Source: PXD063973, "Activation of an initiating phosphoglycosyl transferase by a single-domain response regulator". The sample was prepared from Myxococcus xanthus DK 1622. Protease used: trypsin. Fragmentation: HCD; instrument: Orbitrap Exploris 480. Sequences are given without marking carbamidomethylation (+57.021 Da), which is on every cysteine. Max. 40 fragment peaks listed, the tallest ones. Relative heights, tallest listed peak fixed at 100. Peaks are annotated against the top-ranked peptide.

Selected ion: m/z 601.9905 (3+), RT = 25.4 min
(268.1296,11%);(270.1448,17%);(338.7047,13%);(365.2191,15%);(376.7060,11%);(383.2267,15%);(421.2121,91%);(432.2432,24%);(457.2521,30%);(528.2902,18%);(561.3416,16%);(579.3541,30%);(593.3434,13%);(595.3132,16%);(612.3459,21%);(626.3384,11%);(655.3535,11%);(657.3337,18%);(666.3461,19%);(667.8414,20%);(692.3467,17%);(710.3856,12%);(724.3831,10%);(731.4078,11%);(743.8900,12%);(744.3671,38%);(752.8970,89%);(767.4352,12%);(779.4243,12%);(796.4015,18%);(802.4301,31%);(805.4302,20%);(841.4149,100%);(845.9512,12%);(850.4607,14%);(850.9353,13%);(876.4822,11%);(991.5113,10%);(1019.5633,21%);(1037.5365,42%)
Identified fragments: y4 457.25, y5 528.29, y6 657.33, y7 744.37, y8 841.41, y8²⁺ 421.21, y10 1037.54, y12²⁺ 626.34, y14²⁺ 710.39, b8 767.44, y17-NH3²⁺ 850.46, b3-H2O 268.13, internal-PAT 270.14, internal-PVPA 365.22, internal-PATL 383.23, internal-PVPATL 579.35
Rank 1: STPVPATLPVPSEAPANR
Estimated probability: 0.90
Could also be: none
Modifications: none | Elemental formula: C79H130N22O26 | Calculated mass: 1802.9527 Da | Error: -1.7 ppm | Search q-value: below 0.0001 | Source protein: Glycerol 3-phosphate permease (glp, Q1D8Z1) | Protein positions: 465-482 | Organism: Myxococcus xanthus | Measured neutral mass: 1802.950 Da | Stretches of unproven order: S1-V4, P5-A6, T7-L8, P9-V10, P15-R18
Probable second peptide in the scan: RIVNEPTAAALAYGLDK (3+, m/z 601.33): y4 432.24, y5 595.31, b5 612.35, y6 666.35